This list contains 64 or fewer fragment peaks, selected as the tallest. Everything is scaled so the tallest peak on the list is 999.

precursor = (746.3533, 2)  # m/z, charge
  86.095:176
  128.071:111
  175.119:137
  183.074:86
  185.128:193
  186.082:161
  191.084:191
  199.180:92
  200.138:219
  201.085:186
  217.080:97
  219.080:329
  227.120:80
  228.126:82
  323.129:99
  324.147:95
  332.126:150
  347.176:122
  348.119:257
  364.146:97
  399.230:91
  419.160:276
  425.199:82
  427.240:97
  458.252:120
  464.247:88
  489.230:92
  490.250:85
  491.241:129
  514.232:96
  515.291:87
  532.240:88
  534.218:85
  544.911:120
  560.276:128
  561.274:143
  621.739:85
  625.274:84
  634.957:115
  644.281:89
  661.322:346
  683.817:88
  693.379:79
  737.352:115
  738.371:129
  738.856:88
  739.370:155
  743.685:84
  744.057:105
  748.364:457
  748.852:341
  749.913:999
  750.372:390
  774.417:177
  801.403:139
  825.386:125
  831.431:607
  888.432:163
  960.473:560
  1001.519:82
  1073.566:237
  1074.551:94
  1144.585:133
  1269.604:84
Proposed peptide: SMEALEGLTANAER
Conf.: firm
Modifications: none | Chemical formula: C60H102N18O24S | Monoisotopic mass: 1490.7035 Da | Error: -7.7 ppm | Share of listed intensity explained: 37% | Cleavages seen: 9 of 13 | Protein match: Serine--tRNA ligase (serS, Q88FT2) | Residues: 297-310
Labelled peaks: 175.119 [y1]; 560.276 [y5]; 661.322 [y6]; 774.417 [y7]; 831.431 [y8]; 960.473 [y9]; 1073.566 [y10]; 1144.585 [y11]; 219.080 [b2]; 348.119 [b3]; 419.160 [b4]; 532.240 [b5]; 514.232 [b5-18]; 191.084 [a2]; 737.352 [parent-18(2+)]; 332.126 [MEA internal]; 86.095 [imm(L/I)]

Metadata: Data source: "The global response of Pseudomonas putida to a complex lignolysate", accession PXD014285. In terms of species, the sample is from Pseudomonas putida KT2440. The proteins underwent trypsin digestion. Measurements were performed with 6550 iFunnel Q-TOF LC/MS as the instrument.